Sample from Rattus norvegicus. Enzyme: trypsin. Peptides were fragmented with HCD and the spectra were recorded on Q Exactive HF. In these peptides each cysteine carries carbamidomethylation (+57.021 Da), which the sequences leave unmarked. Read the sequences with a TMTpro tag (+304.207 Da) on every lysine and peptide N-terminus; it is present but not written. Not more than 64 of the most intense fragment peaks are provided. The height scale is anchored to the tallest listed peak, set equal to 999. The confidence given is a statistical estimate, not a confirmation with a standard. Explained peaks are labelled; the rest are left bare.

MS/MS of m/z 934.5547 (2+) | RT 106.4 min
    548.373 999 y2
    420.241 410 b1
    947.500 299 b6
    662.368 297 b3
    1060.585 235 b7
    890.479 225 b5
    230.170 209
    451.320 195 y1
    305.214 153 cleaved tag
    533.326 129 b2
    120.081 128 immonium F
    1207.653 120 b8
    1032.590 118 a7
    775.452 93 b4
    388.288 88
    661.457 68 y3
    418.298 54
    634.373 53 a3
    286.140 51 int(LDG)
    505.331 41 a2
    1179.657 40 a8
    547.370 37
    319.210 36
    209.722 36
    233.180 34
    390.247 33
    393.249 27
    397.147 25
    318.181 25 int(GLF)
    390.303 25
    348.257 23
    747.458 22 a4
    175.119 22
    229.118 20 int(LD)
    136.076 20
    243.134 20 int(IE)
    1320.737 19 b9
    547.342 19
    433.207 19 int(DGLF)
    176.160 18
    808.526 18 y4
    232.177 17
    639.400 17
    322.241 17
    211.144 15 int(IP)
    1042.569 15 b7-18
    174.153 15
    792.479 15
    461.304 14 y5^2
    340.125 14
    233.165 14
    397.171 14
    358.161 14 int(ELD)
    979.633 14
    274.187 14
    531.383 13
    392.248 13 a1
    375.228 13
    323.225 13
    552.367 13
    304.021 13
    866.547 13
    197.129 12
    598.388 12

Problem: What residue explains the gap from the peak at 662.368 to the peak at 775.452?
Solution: The spacing of 113.084 matches leucine or isoleucine (L/I), whose residue mass is 113.084.

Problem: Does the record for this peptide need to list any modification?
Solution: Nope.

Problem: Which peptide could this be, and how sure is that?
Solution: DIELDGLFIPK
Estimated confidence: confident, 99%

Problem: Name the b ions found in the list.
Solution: b1, b2, b3, b4, b5, b6, b7, b8 and b9.

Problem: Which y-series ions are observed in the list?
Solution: y1, y2, y3, y4 and y5.

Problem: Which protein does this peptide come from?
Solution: Cytochrome P450 3A2 (Cyp3a2, P05183), residues 381 to 391.

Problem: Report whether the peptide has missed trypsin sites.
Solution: No missed cleavages.